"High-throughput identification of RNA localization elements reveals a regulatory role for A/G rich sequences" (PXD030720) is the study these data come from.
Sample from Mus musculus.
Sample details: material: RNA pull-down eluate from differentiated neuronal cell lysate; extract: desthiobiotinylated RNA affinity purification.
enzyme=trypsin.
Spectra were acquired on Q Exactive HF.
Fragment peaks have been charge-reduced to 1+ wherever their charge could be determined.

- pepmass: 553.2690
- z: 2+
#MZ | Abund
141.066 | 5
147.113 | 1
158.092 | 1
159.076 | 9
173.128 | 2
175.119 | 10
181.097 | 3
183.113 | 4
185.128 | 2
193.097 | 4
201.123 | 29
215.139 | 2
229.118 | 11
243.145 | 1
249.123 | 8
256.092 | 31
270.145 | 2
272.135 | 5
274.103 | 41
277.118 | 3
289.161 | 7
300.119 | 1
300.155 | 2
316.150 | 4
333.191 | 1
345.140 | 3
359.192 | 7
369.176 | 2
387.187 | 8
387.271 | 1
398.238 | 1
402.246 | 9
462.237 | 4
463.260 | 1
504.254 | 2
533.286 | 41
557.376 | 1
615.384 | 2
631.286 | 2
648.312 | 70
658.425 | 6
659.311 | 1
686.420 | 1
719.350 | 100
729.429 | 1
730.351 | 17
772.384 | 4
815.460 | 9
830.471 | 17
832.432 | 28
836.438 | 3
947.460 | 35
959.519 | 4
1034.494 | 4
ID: ASDLADMINR
Confidence: confident
Could also be: n/a
PTMs: none
Mass error: +0.1 ppm
Bond coverage: 9 of 9
Organism: Mus musculus
Order taken from the database: none
Peak annotations: b2-H2O at 141.066, y1-NH3 at 158.092, b2 at 159.076, y1 at 175.119, internal-LA at 185.128, internal-DL-CO at 201.123, internal-DL at 229.118, b3-H2O at 256.092, y2-NH3 at 272.135, b3 at 274.103, y2 at 289.161, internal-DLA at 300.155, y5-NH3^2 at 316.150, a4 at 359.192, b4-H2O at 369.176, b4 at 387.187, y3 at 402.246, y4 at 533.286, y5-NH3 at 631.286, y5 at 648.312, y6 at 719.350, y7 at 832.432, y8 at 947.460, y9 at 1034.494